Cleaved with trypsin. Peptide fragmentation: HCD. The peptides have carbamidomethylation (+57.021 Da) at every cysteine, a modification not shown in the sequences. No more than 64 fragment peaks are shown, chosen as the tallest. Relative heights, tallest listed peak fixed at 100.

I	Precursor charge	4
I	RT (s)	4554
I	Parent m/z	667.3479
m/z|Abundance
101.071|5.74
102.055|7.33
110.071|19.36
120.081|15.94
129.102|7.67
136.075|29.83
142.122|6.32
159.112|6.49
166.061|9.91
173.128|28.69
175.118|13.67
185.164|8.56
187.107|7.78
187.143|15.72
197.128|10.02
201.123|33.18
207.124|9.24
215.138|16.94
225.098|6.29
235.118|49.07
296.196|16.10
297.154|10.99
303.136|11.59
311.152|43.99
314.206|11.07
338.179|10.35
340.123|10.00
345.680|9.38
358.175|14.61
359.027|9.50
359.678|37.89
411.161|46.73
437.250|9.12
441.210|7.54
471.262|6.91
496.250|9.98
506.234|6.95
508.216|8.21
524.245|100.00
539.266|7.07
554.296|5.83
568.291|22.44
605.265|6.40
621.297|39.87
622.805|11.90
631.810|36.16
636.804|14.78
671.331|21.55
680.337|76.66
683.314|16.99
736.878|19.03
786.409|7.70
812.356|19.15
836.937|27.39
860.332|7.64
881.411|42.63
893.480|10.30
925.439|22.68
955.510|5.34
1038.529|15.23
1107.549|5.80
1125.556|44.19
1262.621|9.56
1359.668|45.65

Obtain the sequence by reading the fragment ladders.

At charge 4+, a precursor m/z of 667.3479 gives a neutral mass of 2665.362 Da.

y-ion ladder, read starting at the C-terminus, from H2O plus a proton (19.018):
y1 175.118: +156.100 = R
y2 338.179: +163.061 = Y
y3 437.250: +99.071 = V
y4 568.291: +131.041 = M
y5 683.314: +115.023 = D
y6 812.356: +129.042 = E
y7 925.439: +113.083 = L/I
y8 1038.529: +113.090 = L/I
y9 1125.556: +87.027 = S
y10 1262.621: +137.065 = H
y11 1359.668: +97.047 = P
Delta mass, final y ion to intact peptide (MH+): 1306.70 = an open gap

b ladder, read from the N-terminal end, beginning with a proton (1.007):
b ion 340.123: +339.116 = an open gap
b ion 411.161: +71.038 = A
b ion 524.245: +113.084 = L/I
b ion 621.297: +97.052 = P
b ion 881.411: +260.114 = a mass that would fit L/I + M(+15.99), or P + Y

Across the two ladders, b 881.411 to the complement of y 1359.668: 426.30 = an open gap

Sequence with mass gaps: <339.116>ALP<260.114><426.30>PHSLLEDMVYR. I and L are not distinguished.

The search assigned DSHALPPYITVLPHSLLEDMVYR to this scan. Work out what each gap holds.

The gap of 339.116 is DSH, calculated 339.118.
The gap of 260.114 is PY, calculated 260.116.
The gap of 426.30 is ITVL, calculated 426.284.
Total: 2665.357 Da calculated, 2665.362 Da from the precursor.

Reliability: 99%
Peaks accounted for:
* 524.245 = b5+
* 680.337 = y11++
* 235.118 = PH internal
* 411.161 = b4+
* 1359.668 = y11+
* 1125.556 = y9+
* 311.152 = b6++
* 881.411 = b8+
* 621.297 = b6+
* 359.678 = b7++
* 631.810 = y10++
* 201.123 = TV internal
* 136.075 = immonium Y
* 173.128 = TV-CO internal
* 836.937 = y14++
* 925.439 = y7+
* 568.291 = y4+
* 671.331 = y11-H2O++
* 110.071 = immonium H
* 812.356 = y6+
* 736.878 = y12++
* 683.314 = y5+
* 215.138 = IT internal
* 296.196 = ITV-H2O internal
* 187.143 = IT-CO internal
* 1038.529 = y8+
* 358.175 = PPY internal
* 175.118 = y1+
* 622.805 = y10-H2O++
* 314.206 = ITV internal
* 338.179 = y2+
* 893.480 = y15++
* 197.128 = IT-H2O internal
* 340.123 = b3+
* 496.250 = a5+
* 1262.621 = y10+
* 207.124 = PH-CO internal
* 437.250 = y3+
* 786.409 = y13++
* 441.210 = b8++
* 102.055 = immonium E
* 539.266 = b10-H2O++
* 506.234 = b5-H2O+
* 225.098 = SH internal
* 1107.549 = y9-H2O+